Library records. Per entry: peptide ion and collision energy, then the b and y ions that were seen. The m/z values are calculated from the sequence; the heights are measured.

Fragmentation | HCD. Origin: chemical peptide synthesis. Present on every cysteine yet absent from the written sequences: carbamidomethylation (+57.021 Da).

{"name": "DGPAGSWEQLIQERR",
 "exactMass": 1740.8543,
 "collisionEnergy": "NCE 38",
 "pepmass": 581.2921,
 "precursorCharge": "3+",
 "peakList": [[166.114,24,"y_2++"],[173.056,30,"b_2"],[175.119,220,"y_1"],[270.108,162,"b_3"],[331.220,136,"y_2"],[341.146,14,"b_4"],[351.206,5,"y_5++"],[398.167,5,"b_5"],[407.748,19,"y_6++"],[460.263,13,"y_3"],[471.778,131,"y_7++"],[536.299,78,"y_8++"],[588.321,32,"y_4"],[629.339,155,"y_9++"],[672.855,181,"y_10++"],[701.365,999,"y_11++"],[736.884,783,"y_12++"],[785.410,99,"y_13++"],[813.921,6,"y_14++"],[942.548,24,"y_7"],[1071.591,8,"y_8"]]}

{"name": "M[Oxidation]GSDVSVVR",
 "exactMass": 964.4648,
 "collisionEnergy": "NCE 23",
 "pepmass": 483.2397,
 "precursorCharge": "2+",
 "peakList": [[175.119,250,"y_1"],[205.064,619,"b_2"],[274.187,230,"y_2"],[292.096,187,"b_3"],[373.256,156,"y_3"],[407.123,205,"b_4"],[460.288,999,"y_4"],[506.192,175,"b_5"],[559.356,352,"y_5"],[674.383,583,"y_6"],[761.415,432,"y_7"],[818.437,403,"y_8"]]}

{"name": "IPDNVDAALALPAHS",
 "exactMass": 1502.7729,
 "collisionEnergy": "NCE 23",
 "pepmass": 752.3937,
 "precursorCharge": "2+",
 "peakList": [[211.144,62,"b_2"],[243.109,231,"y_2"],[314.146,31,"y_3"],[326.171,47,"b_3"],[411.199,999,"y_4"],[440.214,59,"b_4"],[524.283,216,"y_5"],[539.282,188,"b_5"],[595.320,177,"y_6"],[647.325,10,"y_13++"],[654.309,84,"b_6"],[695.852,766,"y_14++"],[699.872,438,"b_14++"],[708.404,121,"y_7"],[725.346,47,"b_7"],[796.384,100,"b_8"],[850.478,75,"y_9"],[909.468,58,"b_9"],[965.505,162,"y_10"],[980.505,158,"b_10"],[1064.573,35,"y_11"],[1093.589,182,"b_11"],[1178.616,25,"y_12"],[1190.642,5,"b_12"],[1261.679,42,"b_13"],[1293.643,54,"y_13"]]}

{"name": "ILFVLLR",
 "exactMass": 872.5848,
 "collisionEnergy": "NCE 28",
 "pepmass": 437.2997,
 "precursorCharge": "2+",
 "peakList": [[175.119,30,"y_1"],[227.175,219,"b_2"],[288.203,22,"y_2"],[324.216,23,"y_5++"],[374.244,27,"b_3"],[380.758,6,"y_6++"],[401.287,113,"y_3"],[473.312,9,"b_4"],[500.355,164,"y_4"],[586.396,1,"b_5"],[647.424,999,"y_5"],[760.508,182,"y_6"]]}

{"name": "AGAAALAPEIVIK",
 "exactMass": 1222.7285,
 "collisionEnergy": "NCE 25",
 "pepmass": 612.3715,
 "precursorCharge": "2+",
 "peakList": [[129.066,65,"b_2"],[147.113,373,"y_1"],[200.103,299,"b_3"],[260.197,55,"y_2"],[271.140,515,"b_4"],[342.177,668,"b_5"],[455.261,519,"b_6"],[472.349,60,"y_4"],[526.298,336,"b_7"],[698.445,930,"y_6"],[769.482,999,"y_7"],[882.566,647,"y_8"],[953.603,433,"y_9"],[964.546,95,"b_11"],[1024.640,118,"y_10"]]}

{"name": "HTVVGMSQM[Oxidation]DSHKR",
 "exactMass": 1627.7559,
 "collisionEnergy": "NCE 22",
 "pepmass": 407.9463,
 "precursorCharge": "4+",
 "peakList": [[175.119,25,"y_1"],[219.129,15,"b_4++"],[239.114,84,"b_2"],[247.640,19,"b_5++"],[264.156,47,"y_4++"],[303.214,13,"y_2"],[306.480,6,"y_7+++"],[313.160,6,"b_6++"],[321.670,7,"y_5++"],[335.491,138,"y_8+++"],[338.182,274,"b_3"],[356.676,17,"b_7++"],[379.171,72,"y_9+++"],[395.187,101,"y_6++"],[398.178,24,"y_10+++"],[437.251,75,"b_4"],[440.273,4,"y_3"],[459.217,132,"y_7++"],[494.272,492,"b_5"],[502.733,999,"y_8++"],[527.305,14,"y_4"],[568.253,129,"y_9++"],[596.763,326,"y_10++"],[625.313,96,"b_6"],[642.332,22,"y_5"],[789.367,19,"y_6"]]}

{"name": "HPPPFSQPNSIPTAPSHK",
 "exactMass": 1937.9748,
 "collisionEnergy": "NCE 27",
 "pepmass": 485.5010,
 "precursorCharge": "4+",
 "peakList": [[147.113,351,"y_1"],[235.119,172,"b_2"],[270.150,50,"y_5++"],[332.166,356,"b_6++"],[332.172,356,"b_3"],[369.201,167,"y_7++"],[383.540,61,"y_11+++"],[429.224,231,"b_4"],[468.257,447,"y_4"],[539.294,79,"y_5"],[545.259,54,"b_10++"],[574.807,604,"y_11++"],[576.293,414,"b_5"],[598.297,68,"b_17+++"],[601.313,92,"y_17+++"],[640.341,169,"y_6"],[663.325,179,"b_6"],[736.370,78,"b_14++"],[737.394,999,"y_7"],[791.383,304,"b_7"],[937.510,84,"y_9"]]}

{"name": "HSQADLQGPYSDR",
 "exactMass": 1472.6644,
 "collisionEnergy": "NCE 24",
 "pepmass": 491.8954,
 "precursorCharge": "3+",
 "peakList": [[175.119,60,"y_1"],[212.601,11,"b_4++"],[225.098,21,"b_2"],[270.114,119,"b_5++"],[290.146,37,"y_2"],[319.151,564,"y_5++"],[326.656,330,"b_6++"],[347.661,527,"y_6++"],[353.157,31,"b_3"],[377.178,165,"y_3"],[390.685,124,"b_7++"],[411.691,74,"y_7++"],[419.196,272,"b_8++"],[424.194,88,"b_4"],[467.723,17,"b_9++"],[468.233,57,"y_8++"],[539.221,919,"b_5"],[540.241,338,"y_4"],[637.294,562,"y_5"],[652.305,418,"b_6"],[694.315,999,"y_6"],[780.363,198,"b_7"],[822.374,112,"y_7"],[837.385,151,"b_8"]]}

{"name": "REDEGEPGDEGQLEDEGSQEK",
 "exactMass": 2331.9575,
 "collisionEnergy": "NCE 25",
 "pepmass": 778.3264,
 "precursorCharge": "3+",
 "peakList": [[147.113,25,"y_1"],[276.155,51,"y_2"],[286.151,8,"b_2"],[358.646,4,"b_6++"],[401.178,31,"b_3"],[404.214,28,"y_3"],[407.172,6,"b_7++"],[435.683,4,"b_8++"],[461.193,10,"y_8++"],[491.246,45,"y_4"],[493.197,15,"b_9++"],[517.735,83,"y_9++"],[530.221,41,"b_4"],[548.267,142,"y_5"],[557.718,56,"b_10++"],[581.765,21,"y_10++"],[586.229,46,"b_11++"],[587.242,36,"b_5"],[610.276,24,"y_11++"],[650.258,128,"b_12++"],[674.797,13,"y_12++"],[677.310,104,"y_6"],[706.800,177,"b_13++"],[716.285,999,"b_6"],[732.310,10,"y_13++"],[771.321,42,"b_14++"],[792.337,298,"y_7"],[809.347,384,"y_15++"],[813.337,9,"b_7"],[828.835,9,"b_15++"],[870.359,47,"b_8"],[893.356,16,"b_16++"],[921.380,378,"y_8"],[921.867,9,"b_17++"],[965.383,7,"b_18++"],[985.386,93,"b_9"],[1034.464,267,"y_9"],[1093.933,5,"b_20++"],[1114.428,95,"b_10"],[1162.522,22,"y_10"],[1171.450,54,"b_11"],[1219.544,65,"y_11"],[1299.508,116,"b_12"],[1348.586,13,"y_12"],[1412.592,15,"b_13"],[1463.613,8,"y_13"],[1520.635,6,"y_14"]]}

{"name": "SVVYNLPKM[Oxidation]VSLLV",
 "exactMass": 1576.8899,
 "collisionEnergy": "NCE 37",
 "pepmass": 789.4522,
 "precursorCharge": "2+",
 "peakList": [[118.086,54,"y_1"],[187.108,999,"b_2"],[231.170,437,"y_2"],[286.176,510,"b_3"],[449.239,58,"b_4"],[524.778,61,"b_9++"],[563.282,72,"b_5"],[617.829,24,"b_11++"],[676.366,198,"b_6"],[773.419,20,"b_7"],[901.514,40,"b_8"],[902.538,75,"y_8"],[1048.550,127,"b_9"],[1147.618,32,"b_10"],[1234.650,77,"b_11"]]}

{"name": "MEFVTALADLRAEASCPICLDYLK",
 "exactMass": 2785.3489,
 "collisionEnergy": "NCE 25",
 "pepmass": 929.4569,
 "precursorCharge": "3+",
 "peakList": [[147.113,20,"y_1"],[260.197,21,"y_2"],[261.090,637,"b_2"],[408.159,653,"b_3"],[423.260,76,"y_3"],[507.227,195,"b_4"],[511.273,63,"y_8++"],[538.287,25,"y_4"],[591.288,52,"y_9++"],[608.275,79,"b_5"],[624.326,15,"b_11++"],[651.371,26,"y_5"],[679.312,118,"b_6"],[724.366,30,"b_13++"],[759.885,33,"b_14++"],[792.396,88,"b_7"],[803.401,29,"b_15++"],[811.402,49,"y_6"],[848.413,70,"y_14++"],[863.433,32,"b_8"],[904.955,193,"y_15++"],[962.469,217,"y_16++"],[997.987,514,"y_17++"],[1021.539,258,"y_8"],[1054.529,526,"y_18++"],[1090.048,418,"y_19++"],[1091.544,83,"b_10"],[1140.572,999,"y_20++"],[1181.569,47,"y_9"],[1182.555,39,"b_21++"],[1190.106,328,"y_21++"],[1247.645,19,"b_11"],[1263.640,386,"y_22++"],[1268.601,52,"y_10"],[1328.161,50,"y_23++"],[1339.638,33,"y_11"],[1447.725,28,"b_13"],[1518.762,27,"b_14"]]}